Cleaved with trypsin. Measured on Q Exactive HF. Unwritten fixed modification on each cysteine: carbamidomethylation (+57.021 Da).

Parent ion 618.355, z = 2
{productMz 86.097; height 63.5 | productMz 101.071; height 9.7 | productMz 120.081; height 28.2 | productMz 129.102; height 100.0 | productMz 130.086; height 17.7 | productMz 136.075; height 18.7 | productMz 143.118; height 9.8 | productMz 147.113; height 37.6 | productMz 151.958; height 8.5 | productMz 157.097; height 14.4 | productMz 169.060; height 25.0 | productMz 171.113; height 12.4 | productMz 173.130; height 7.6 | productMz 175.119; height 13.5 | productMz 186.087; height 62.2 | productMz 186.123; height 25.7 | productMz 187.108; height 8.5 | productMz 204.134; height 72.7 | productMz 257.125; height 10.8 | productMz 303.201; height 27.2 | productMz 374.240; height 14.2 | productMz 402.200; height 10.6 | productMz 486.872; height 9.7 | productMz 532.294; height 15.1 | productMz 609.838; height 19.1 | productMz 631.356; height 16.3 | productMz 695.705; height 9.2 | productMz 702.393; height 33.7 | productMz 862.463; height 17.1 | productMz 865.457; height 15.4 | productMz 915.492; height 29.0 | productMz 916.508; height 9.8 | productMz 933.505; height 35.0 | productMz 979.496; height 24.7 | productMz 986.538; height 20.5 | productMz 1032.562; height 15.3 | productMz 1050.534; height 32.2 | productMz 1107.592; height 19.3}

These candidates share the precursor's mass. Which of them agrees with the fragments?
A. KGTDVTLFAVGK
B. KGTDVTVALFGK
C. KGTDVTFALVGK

A
Matched b and y ions stand at 10 for A, 6 for B and 8 for C.

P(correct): 0.99
Peak labels: 147.113 -> y1 +K | 204.134 -> y2 +G | 303.201 -> y3 +V | 374.240 -> y4 +A | 1107.592 -> y11 | 186.123 -> b2 +KG | 402.200 -> b4 +TD | 862.463 -> b8 | 933.505 -> b9 +A | 1032.562 -> b10 +V | 129.102 -> y1-H2O | 130.086 -> y1-NH3 | 187.108 -> y2-NH3 | 915.492 -> b9-H2O | 609.838 -> precursor-NH3++ | 143.118 -> internal-AV-CO | 157.097 -> internal-VG | 171.113 -> internal-AV | 86.097 -> immonium L/I | 120.081 -> immonium F